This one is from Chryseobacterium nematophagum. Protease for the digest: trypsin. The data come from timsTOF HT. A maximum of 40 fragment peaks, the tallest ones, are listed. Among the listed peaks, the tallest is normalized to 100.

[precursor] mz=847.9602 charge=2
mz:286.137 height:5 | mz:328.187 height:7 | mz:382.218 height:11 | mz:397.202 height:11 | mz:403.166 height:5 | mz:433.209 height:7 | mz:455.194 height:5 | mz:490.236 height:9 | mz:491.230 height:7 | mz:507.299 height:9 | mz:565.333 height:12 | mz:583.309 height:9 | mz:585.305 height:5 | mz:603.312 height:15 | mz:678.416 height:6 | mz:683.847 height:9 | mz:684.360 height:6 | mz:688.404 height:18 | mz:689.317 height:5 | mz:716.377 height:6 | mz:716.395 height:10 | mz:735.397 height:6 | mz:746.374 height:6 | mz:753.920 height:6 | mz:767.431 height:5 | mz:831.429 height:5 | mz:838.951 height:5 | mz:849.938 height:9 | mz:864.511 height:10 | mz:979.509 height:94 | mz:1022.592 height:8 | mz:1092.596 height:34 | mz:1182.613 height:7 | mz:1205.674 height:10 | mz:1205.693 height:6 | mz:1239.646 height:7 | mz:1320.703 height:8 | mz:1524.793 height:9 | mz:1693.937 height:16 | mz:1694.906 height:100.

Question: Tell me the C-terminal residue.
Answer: K (lysine).

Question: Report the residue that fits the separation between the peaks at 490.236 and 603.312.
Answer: With a residue mass of 113.084, leucine or isoleucine (L/I) matches the gap of 113.076.

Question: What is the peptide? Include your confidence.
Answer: GIGFDLLPDEIKYSK
Posterior probability: 99%
Next best: nothing close

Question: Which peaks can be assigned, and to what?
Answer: 397.202 is y3, 433.209 is internal IGFD, 490.236 is b5, 507.299 is y4-H2O, 583.309 is internal PDEIK, 585.305 is b6-H2O, 603.312 is b6, 688.404 is a7, 716.395 is b7, 746.374 is internal PDEIKY, 767.431 is y6, 838.951 is prec-H2O++, 979.509 is y8, 1092.596 is y9, 1205.674 is y10, 1320.703 is y11, 1524.793 is y13, 1694.906 is prec